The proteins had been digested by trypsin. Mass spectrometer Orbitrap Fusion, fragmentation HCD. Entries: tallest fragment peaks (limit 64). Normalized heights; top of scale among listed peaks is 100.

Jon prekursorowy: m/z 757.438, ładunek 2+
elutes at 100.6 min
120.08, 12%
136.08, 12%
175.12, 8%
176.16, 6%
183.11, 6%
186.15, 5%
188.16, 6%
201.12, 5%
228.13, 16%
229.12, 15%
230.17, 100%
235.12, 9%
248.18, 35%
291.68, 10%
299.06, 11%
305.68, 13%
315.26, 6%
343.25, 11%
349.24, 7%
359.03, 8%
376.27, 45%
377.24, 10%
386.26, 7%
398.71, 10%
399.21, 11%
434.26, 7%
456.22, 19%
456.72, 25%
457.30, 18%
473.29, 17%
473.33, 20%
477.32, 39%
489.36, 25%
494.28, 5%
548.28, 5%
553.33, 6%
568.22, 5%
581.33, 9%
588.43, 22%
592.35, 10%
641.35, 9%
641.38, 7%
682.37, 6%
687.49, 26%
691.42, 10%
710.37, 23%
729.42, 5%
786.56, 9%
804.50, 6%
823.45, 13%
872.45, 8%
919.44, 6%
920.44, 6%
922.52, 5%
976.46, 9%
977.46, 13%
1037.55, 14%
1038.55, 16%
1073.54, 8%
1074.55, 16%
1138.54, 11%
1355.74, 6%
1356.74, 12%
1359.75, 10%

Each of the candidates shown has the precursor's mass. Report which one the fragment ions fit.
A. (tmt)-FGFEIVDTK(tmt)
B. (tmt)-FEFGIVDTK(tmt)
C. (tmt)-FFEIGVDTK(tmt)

A

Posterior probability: 0.99
Fragment assignments: 120.08 F immonium, 230.17 cleaved tag, 349.24 a1, 376.27 y1, 377.24 b1, 434.26 b2, 477.32 y2, 553.33 a3, 581.33 b3, 592.35 y3, 682.37 a4, 691.42 y4, 710.37 b4, 804.50 y5, 823.45 b5, 922.52 b6, 1037.55 b7, 1038.55 b7 iso1